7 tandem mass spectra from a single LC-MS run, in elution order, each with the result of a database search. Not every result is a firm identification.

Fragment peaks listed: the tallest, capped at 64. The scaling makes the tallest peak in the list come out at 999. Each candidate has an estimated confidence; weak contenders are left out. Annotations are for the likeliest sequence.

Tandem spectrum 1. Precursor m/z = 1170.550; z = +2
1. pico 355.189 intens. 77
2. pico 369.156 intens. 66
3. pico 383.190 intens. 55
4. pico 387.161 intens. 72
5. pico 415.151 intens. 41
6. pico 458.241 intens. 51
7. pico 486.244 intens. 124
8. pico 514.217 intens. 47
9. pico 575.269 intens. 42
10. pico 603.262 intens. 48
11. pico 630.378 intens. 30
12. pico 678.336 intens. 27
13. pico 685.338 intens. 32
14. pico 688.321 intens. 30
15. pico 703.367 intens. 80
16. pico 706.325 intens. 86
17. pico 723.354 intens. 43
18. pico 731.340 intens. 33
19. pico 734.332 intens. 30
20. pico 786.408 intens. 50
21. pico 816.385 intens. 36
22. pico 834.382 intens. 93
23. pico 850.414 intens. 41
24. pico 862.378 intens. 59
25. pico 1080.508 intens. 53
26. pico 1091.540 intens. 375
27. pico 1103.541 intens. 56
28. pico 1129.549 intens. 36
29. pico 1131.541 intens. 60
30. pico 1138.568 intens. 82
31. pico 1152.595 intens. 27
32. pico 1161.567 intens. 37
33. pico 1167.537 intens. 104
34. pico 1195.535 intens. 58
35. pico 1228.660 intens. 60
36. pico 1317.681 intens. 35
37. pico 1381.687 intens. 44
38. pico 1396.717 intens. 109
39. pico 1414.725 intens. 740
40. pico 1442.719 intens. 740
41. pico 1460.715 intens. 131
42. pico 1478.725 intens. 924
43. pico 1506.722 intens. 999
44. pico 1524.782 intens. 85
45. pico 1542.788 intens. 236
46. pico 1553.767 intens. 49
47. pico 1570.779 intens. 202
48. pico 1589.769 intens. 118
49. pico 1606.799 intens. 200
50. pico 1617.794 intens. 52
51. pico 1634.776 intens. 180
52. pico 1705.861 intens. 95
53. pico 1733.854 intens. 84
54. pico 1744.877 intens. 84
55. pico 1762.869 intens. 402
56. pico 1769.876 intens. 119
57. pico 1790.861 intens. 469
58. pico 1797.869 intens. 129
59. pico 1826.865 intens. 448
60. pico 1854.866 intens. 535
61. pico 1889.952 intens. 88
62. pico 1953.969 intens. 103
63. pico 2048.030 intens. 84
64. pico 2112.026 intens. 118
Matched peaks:
| m/z | ion |
|---|---|
| 703.37 | y6 |
| 850.41 | y7 |
| 1080.51 | y9 |
| 1195.54 | y10 |
| 1506.72 | y13 |
| 1634.78 | y14 |
| 1797.87 | y15 |
| 1854.87 | y16 |
| 2112.03 | y19 |
| 486.24 | b5 |
| 706.33 | b7 |
| 834.38 | b8 |
| 1131.54 | y10-CH4SO |
| 1442.72 | y13-CH4SO |
| 1570.78 | y14-CH4SO |
| 1733.85 | y15-CH4SO |
| 1790.86 | y16-CH4SO |
| 369.16 | b4-H2O |
| 688.32 | b7-H2O |
| 816.39 | b8-H2O |
| 678.34 | a7 |
Plausible peptides:
#1 MPSAVGYQPTLS[Formyl]TEM[Oxidation]GTLQER: less likely
#2 MPSAVGYQPT[Formyl]LSTEM[Oxidation]GTLQER: less likely
Measured neutral mass: 2339.085 Da

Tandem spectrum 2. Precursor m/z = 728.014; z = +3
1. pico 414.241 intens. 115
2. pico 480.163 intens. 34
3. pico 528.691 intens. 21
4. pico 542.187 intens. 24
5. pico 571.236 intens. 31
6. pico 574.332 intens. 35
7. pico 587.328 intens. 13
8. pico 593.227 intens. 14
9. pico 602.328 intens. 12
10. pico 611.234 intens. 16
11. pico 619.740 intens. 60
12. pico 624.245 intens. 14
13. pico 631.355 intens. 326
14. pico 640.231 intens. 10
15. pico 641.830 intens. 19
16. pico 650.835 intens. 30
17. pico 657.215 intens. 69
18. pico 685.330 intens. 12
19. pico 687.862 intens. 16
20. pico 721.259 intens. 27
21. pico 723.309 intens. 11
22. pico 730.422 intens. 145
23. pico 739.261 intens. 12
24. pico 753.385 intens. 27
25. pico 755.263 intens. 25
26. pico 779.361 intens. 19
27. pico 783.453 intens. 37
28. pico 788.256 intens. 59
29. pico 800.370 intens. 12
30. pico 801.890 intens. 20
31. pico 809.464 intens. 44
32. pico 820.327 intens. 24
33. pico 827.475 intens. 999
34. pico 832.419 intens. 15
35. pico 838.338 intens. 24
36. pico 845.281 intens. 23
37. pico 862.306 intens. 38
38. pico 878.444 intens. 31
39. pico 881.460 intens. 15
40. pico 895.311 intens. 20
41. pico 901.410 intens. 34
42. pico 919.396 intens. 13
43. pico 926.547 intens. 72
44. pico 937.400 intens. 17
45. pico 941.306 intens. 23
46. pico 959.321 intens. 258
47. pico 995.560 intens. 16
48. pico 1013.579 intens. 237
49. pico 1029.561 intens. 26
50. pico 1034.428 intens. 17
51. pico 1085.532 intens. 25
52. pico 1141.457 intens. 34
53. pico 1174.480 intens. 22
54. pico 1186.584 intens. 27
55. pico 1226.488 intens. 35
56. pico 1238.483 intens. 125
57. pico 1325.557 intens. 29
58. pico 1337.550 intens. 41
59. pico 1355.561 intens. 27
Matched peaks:
| m/z | ion |
|---|---|
| 574.33 | y6 |
| 631.36 | y7 |
| 730.42 | y8 |
| 827.48 | y9 |
| 414.24 | y9²⁺ |
| 926.55 | y10 |
| 1013.58 | y11 |
| 542.19 | b5 |
| 657.22 | b6 |
| 788.26 | b7 |
| 845.28 | b8 |
| 959.32 | b9 |
| 1355.56 | b13 |
| 809.46 | y9-H2O |
| 995.56 | y11-H2O |
| 941.31 | b9-H2O |
| 1238.48 | b12-H2O |
| 1337.55 | b13-H2O |
Plausible peptides:
#1 GM[Oxidation]DVVDMGNPLSVPVGGATLGR + an aluminium ion in place of three protons (+23.958 Da) (site open): highly likely
Measured neutral mass: 2181.020 Da

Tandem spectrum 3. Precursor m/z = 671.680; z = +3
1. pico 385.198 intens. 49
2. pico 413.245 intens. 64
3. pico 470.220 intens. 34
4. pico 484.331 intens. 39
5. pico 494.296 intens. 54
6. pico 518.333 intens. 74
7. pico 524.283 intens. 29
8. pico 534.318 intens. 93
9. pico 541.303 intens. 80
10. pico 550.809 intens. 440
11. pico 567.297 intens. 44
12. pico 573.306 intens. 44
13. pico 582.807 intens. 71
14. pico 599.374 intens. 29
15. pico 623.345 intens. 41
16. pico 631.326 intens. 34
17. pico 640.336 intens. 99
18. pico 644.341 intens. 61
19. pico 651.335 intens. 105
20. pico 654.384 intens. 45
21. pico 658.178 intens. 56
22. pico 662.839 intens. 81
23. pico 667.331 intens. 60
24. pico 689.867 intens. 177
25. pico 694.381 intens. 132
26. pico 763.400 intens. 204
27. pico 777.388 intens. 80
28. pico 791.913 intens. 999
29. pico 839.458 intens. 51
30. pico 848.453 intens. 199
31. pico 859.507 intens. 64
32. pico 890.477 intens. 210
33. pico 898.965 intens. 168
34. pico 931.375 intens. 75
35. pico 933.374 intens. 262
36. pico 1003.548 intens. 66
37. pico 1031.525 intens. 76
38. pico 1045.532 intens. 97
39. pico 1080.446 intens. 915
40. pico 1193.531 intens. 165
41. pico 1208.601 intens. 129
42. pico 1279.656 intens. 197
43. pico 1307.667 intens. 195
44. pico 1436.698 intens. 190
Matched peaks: none
Plausible peptides: not identified
Measured neutral mass: 2012.018 Da

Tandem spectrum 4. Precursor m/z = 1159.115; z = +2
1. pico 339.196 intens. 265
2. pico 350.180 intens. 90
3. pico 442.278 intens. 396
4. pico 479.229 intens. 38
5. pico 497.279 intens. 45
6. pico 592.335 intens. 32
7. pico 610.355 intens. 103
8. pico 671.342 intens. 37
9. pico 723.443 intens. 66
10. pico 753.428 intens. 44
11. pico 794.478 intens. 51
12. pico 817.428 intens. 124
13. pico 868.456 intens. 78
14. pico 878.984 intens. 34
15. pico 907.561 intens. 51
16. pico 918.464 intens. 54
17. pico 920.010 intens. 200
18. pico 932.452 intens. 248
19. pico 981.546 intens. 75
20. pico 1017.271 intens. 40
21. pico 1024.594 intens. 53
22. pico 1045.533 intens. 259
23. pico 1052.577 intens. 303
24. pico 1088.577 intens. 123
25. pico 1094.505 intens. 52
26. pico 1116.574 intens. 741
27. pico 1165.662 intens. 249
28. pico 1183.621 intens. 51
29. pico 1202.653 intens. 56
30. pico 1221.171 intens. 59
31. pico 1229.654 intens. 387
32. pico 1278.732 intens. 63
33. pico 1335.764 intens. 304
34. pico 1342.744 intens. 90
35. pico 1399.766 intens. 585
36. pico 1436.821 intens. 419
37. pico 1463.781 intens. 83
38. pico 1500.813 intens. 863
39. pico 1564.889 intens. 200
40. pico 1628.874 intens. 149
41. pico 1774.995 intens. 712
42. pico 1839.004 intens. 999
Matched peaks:
| m/z | ion |
|---|---|
| 442.28 | y4 |
| 817.43 | y7 |
| 932.45 | y8 |
| 1045.53 | y9 |
| 1116.57 | y10 |
| 1229.65 | y11 |
| 1342.74 | y12 |
| 1399.77 | y13 |
| 1628.87 | y15 |
| 1839.00 | y17 |
| 920.01 | y17²⁺ |
| 918.46 | b8 |
| 1088.58 | b10 |
| 1500.81 | b14 |
| 753.43 | y7-CH4SO |
| 868.46 | y8-CH4SO |
| 981.55 | y9-CH4SO |
| 1052.58 | y10-CH4SO |
| 1165.66 | y11-CH4SO |
| 1335.76 | y13-CH4SO |
| 1436.82 | y14-CH4SO |
| 671.34 | b6-H2O |
| 610.36 | internal-PLQTGL |
Plausible peptides:
#1 SVYEPLQTGLIAIDS[Formyl]M[Oxidation]IPIGR: highly likely
Modified residues: formylation on S15 and oxidation on M16
Molecular formula: C103H169N25O33S
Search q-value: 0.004
Measured neutral mass: 2316.215 Da
Residues whose order the peaks leave open: S1-E4, P5-L6, Q7-T8, S15-I17, P18-R21

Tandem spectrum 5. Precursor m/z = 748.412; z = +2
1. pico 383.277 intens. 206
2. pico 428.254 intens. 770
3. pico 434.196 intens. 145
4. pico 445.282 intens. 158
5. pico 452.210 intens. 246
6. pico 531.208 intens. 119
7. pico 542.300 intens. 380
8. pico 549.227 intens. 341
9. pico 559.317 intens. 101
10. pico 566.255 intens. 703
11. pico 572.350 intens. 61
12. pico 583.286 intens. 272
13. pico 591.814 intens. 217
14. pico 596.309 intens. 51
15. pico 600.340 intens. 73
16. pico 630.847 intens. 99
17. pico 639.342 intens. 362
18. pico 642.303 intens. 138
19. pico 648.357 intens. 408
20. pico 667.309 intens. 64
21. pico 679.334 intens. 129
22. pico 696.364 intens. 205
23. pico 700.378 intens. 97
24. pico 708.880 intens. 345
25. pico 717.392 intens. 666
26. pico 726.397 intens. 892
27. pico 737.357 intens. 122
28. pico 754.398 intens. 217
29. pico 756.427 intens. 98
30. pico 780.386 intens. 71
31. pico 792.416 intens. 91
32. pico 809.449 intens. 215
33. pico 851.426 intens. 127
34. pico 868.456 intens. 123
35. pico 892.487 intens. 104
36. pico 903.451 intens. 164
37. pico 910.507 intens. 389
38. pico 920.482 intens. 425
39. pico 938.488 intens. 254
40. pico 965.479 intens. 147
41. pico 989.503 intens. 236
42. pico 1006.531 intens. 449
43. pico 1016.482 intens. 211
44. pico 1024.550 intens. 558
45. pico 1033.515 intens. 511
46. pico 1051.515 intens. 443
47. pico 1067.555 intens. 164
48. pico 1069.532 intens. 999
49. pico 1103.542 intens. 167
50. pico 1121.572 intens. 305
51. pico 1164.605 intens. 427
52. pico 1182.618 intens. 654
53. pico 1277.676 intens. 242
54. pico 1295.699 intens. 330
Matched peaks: none
Plausible peptides: no reliable match
Measured neutral mass: 1494.809 Da

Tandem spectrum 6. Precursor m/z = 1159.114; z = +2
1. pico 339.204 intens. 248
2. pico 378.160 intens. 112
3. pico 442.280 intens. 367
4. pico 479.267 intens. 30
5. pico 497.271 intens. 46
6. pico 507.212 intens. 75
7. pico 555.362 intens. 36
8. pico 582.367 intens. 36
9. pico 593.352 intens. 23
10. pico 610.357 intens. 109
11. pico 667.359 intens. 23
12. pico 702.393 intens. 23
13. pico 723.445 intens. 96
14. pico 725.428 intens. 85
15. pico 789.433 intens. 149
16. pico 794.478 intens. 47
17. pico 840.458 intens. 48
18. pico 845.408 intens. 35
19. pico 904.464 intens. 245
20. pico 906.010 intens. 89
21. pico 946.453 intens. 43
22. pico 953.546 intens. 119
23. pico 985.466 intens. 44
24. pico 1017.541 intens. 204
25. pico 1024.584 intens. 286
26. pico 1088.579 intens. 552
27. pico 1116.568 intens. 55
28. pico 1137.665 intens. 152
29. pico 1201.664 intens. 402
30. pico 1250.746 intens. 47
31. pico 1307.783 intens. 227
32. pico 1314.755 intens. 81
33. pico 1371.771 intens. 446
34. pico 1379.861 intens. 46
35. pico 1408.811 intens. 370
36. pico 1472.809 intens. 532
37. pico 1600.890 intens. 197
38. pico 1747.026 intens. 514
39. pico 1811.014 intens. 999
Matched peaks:
| m/z | ion |
|---|---|
| 442.28 | y4 |
| 555.36 | y5 |
| 702.39 | y6 |
| 789.43 | y7 |
| 904.46 | y8 |
| 1017.54 | y9 |
| 1088.58 | y10 |
| 1201.66 | y11 |
| 1314.76 | y12 |
| 1371.77 | y13 |
| 1472.81 | y14 |
| 1600.89 | y15 |
| 1811.01 | y17 |
| 906.01 | y17²⁺ |
| 378.16 | b3 |
| 507.21 | b4 |
| 845.41 | b7 |
| 946.45 | b8 |
| 1116.57 | b10 |
| 725.43 | y7-CH4SO |
| 840.46 | y8-CH4SO |
| 953.55 | y9-CH4SO |
| 1024.58 | y10-CH4SO |
| 1137.67 | y11-CH4SO |
| 1250.75 | y12-CH4SO |
| 1408.81 | y14-CH4SO |
| 1747.03 | y17-CH4SO |
| 985.47 | b9-H2O |
| 339.20 | internal-PLQ |
| 497.27 | internal-PLQTG |
| 610.36 | internal-PLQTGL |
Plausible peptides:
#1 S[Formyl]VYEPLQTGLIAIDSM[Oxidation]IPIGR: about even
#2 [Formyl]-SVYEPLQTGLIAIDSM[Oxidation]IPIGR: less likely
Measured neutral mass: 2316.213 Da

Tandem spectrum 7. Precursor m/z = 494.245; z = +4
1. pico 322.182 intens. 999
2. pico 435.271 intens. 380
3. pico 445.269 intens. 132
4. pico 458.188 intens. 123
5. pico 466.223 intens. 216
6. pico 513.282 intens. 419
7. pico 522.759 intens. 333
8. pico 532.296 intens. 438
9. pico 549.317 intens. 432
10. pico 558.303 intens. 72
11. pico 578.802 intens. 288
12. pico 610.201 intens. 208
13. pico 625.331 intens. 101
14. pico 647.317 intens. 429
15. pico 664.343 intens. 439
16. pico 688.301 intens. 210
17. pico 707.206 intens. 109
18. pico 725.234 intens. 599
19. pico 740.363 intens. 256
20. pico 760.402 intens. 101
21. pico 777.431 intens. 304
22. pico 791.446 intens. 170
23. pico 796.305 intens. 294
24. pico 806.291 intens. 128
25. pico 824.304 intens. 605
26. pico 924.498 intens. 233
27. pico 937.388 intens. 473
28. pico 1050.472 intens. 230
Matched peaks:
| m/z | ion |
|---|---|
| 435.27 | y3 |
| 549.32 | y4 |
| 664.34 | y5 |
| 777.43 | y6 |
| 924.50 | y7 |
| 610.20 | b5 |
| 725.23 | b6 |
| 824.30 | b7 |
| 937.39 | b8 |
| 1050.47 | b9 |
| 647.32 | y5-NH3 |
| 760.40 | y6-NH3 |
| 806.29 | b7-H2O |
| 796.31 | a7 |
Plausible peptides:
#1 DVNEQDVLLFIDNIFR, carrying an aluminium ion in place of three protons (+23.958 Da) at an undetermined site: highly likely
Measured neutral mass: 1972.951 Da

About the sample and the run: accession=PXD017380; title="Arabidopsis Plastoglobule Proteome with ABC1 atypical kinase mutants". The sample material stems from Arabidopsis thaliana. Thylakoids pelleted from leaf homogenate; plastoglobules released by sonication and floated on sucrose, lyophilized; SDS-PAGE, lanes cut into 7 or 9 slices, in-gel trypsin digestion; label-free nano-LC-MS/MS on Q Exactive. Sample conditions: strain: Col-0; time: 2.5 weeks growth; medium: soil, 16 hour photoperiod. The proteins had been digested by trypsin. The instrument was Q Exactive.